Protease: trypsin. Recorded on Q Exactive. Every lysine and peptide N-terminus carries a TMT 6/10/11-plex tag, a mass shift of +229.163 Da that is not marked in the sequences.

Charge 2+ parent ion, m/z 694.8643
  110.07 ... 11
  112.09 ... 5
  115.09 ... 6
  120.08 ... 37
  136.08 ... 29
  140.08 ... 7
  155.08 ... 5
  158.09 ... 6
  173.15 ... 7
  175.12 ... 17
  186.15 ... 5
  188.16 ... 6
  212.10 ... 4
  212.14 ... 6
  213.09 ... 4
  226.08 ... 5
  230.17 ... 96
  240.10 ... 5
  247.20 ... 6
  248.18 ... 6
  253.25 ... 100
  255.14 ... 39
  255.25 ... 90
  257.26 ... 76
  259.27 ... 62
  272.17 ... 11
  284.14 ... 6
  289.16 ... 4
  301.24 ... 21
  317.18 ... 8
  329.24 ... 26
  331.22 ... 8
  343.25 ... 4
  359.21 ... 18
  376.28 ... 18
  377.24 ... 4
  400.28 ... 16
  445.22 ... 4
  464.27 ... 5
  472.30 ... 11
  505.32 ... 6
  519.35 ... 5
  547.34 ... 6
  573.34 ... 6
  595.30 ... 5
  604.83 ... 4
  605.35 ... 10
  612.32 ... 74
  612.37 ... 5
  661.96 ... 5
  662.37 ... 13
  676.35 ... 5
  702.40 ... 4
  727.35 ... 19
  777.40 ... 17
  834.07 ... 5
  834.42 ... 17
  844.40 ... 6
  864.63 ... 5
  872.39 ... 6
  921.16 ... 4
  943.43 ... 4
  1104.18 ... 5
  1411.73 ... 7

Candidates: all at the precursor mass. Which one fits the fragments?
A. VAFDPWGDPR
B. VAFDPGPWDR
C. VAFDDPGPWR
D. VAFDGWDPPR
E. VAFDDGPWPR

E; VAFDDGPWPR. Looking at matched b and y ions, we get 7 for A, 6 for B, 8 for C, 7 for D and 10 for E.

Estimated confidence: 0.99
Matched peaks:
112.09  imm(R-17)
120.08  imm(F)
158.09  y_1-17
175.12  y_1
230.17  cleaved tag
255.14  y_2-17
272.17  y_2
301.24  a_1
329.24  b_1
400.28  b_2
519.35  a_3
547.34  b_3
595.30  y_5-17
612.32  y_5
662.37  b_4
727.35  y_6
777.40  b_5
834.42  b_6